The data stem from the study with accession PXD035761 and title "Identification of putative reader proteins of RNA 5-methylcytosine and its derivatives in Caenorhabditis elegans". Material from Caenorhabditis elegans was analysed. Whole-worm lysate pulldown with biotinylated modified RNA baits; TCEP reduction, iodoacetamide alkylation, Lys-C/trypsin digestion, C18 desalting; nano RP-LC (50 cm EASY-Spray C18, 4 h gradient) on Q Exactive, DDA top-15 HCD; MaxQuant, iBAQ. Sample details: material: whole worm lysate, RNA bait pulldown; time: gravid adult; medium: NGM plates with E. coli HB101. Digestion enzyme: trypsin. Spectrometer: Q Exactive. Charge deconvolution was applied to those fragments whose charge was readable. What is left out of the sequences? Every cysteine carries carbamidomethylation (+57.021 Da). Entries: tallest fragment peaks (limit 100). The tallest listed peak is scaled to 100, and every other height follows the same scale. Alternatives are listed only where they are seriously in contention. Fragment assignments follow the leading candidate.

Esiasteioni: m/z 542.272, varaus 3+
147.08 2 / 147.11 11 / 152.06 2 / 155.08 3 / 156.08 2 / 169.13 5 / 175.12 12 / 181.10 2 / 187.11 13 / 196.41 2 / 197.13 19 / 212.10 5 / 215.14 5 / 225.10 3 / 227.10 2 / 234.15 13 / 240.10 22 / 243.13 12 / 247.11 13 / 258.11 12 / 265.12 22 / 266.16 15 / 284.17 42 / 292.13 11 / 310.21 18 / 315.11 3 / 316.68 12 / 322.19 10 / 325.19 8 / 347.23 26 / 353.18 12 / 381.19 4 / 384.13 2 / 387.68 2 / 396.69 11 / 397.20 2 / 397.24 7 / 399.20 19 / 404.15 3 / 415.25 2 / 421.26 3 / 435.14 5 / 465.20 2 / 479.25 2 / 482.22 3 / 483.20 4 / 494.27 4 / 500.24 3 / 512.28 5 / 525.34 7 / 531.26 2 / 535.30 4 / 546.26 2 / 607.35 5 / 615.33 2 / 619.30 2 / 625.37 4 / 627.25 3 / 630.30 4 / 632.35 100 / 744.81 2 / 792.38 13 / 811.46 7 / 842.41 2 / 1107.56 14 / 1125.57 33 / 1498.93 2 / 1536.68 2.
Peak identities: {"147.11": "y1", "240.10": "b2-H2O", "258.11": "b2", "266.16": "y2-H2O", "284.17": "y2", "315.11": "internal-PGC", "353.18": "b3-H2O", "381.19": "y3-H2O", "399.20": "y3", "482.22": "b4-H2O", "483.20": "b4-NH3", "494.27": "y4-H2O", "500.24": "b4", "512.28": "y4", "619.30": "y11-NH3^2", "625.37": "y5", "811.46": "y7", "1107.56": "y10-H2O", "1125.57": "y10"}
Possible identities:
1. EQLEPGCSVLLN(+0.98)HK - 0.99
Chemical formula: C69H113N19O24S; Calculated mass: 1623.7927 Da; Explained intensity: 35%; Bonds covered: 8 of 13; From protein: Probable 26S proteasome regulatory subunit 4 (rpt-2, O16368); Protein positions: 145-158; Neutral mass: 1623.794 Da; Residues the ladder does not order: E1-Q2, L3-E4, P5-C7, S8-V9